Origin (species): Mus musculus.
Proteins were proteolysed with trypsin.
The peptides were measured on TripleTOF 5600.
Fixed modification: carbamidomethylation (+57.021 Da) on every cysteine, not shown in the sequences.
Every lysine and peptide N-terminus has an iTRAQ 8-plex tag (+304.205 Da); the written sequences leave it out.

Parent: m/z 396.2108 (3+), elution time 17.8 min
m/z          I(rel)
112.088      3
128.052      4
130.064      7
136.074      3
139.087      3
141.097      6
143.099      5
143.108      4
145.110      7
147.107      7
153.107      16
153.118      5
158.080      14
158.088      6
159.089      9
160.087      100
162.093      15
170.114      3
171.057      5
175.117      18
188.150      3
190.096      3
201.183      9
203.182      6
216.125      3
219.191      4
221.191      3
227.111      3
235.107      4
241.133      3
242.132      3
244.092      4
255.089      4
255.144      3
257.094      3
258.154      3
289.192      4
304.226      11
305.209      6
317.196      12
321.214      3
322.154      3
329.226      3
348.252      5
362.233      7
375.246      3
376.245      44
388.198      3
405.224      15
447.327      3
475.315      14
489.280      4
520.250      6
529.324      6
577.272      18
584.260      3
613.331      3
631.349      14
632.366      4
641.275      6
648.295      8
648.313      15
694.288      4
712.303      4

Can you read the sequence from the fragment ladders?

Precursor: m/z 396.2108; charge: 3+; neutral mass: 1185.611 Da.

The y-ion series, read from the C-terminus, with a start of 19.018 (water plus a proton):
y1 175.117: +156.099 = R
y2 322.154: +147.037 = M(+15.99)
y4 584.260: +262.106 = possibly D + F (order not shown)
y5 641.275: +57.015 = G
y6 712.303: +71.028 = A
Last y ion to MH+: 474.31 = possibly A + V, or G + L/I, after taking off the terminal +304.21 (order not shown)

b series from the N-terminal end, starting value H+ (1.007):
b1 376.245: +375.238 = A with the terminal +304.21
b2 475.315: +99.070 = V

Result: AVAG[262.106]M[+15.9949]R, incomplete where a mass is shown.

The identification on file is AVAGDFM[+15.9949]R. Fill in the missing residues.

- DF: calculated 262.095, observed 262.106
Whole peptide: calculated 1185.612 Da, measured 1185.611.

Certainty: 0.99
Ion assignments: 112.088 immonium R-NH3 | 158.088 y1-NH3 | 175.117 y1 | 258.154 y2-CH4SO | 305.209 tag ion | 322.154 y2 | 348.252 a1 | 376.245 b1 | 405.224 y3-CH4SO | 447.327 a2 | 475.315 b2 | 520.250 y4-CH4SO | 577.272 y5-CH4SO | 584.260 y4 | 641.275 y5 | 694.288 y6-H2O | 712.303 y6